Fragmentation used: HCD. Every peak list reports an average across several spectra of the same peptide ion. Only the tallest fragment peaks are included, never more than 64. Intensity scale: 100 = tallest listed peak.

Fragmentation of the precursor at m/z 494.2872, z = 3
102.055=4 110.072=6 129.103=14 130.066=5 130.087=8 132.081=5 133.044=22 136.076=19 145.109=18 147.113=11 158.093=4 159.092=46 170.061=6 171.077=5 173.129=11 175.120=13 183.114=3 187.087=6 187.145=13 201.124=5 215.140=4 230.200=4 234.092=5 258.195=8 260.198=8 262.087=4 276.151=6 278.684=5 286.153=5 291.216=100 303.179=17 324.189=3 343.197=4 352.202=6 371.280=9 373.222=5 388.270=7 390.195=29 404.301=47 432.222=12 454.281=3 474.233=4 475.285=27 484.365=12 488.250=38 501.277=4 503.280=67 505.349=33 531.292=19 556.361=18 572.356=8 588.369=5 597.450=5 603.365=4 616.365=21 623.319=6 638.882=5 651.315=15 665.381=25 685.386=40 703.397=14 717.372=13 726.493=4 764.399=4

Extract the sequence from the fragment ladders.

Precursor m/z 494.2872 at 3+ works out to 1479.840 Da neutral mass.

y ladder, starting at 19.018 for water plus a proton, read from the C-terminus:
y1 291.216: +272.198 = K(+144.10)
y2 404.301: +113.085 = L/I
y3 505.349: +101.048 = T
y(n) 665.381: +160.032 = possibly C + G
Beyond the last y ion, up to the whole peptide (MH+): 815.47 = an unread stretch

b series, reading in from the N-terminus, initial value a proton (1.007):
b1 276.151: +275.144 = M with the terminal +144.10
b2 390.195: +114.044 = N
b3 503.280: +113.085 = L/I
b4 616.365: +113.085 = L/I
b5 703.397: +87.032 = S

Across the two ladders, b 703.397 to the complement of y 665.381: 113.08 = L/I

These steps get as far as [iTRAQ4plex]-MNLLSL[gap 160.032]TLK[iTRAQ4plex], leaving the gaps open. L = Leu or Ile.

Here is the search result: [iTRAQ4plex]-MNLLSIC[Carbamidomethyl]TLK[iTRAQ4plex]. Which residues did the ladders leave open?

- C[Carbamidomethyl]: calculated 160.031, observed 160.032
Total: 1479.840 Da calculated, 1479.840 Da from the precursor.

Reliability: 99%
Matched peaks:
y1 291.216
y2 404.301
y3 505.349
y4 665.381
y9^2 603.365
b1 276.151
b2 390.195
b3 503.280
b4 616.365
b5 703.397
y4-H2O^2 324.189
b5-H2O 685.386
a3 475.285
a4 588.369
int(LS-CO) 173.129
int(LS-H2O) 183.114
int(TL-CO) 187.145
int(LS) 201.124
int(TL) 215.140
int(C[Carbamidomethyl]T-CO) 234.092
int(C[Carbamidomethyl]T) 262.087
int(LSIC[Carbamidomethyl]) 474.233
int(IC[Carbamidomethyl]TL) 488.250
immonium C(cam) 133.044
tag ion 145.109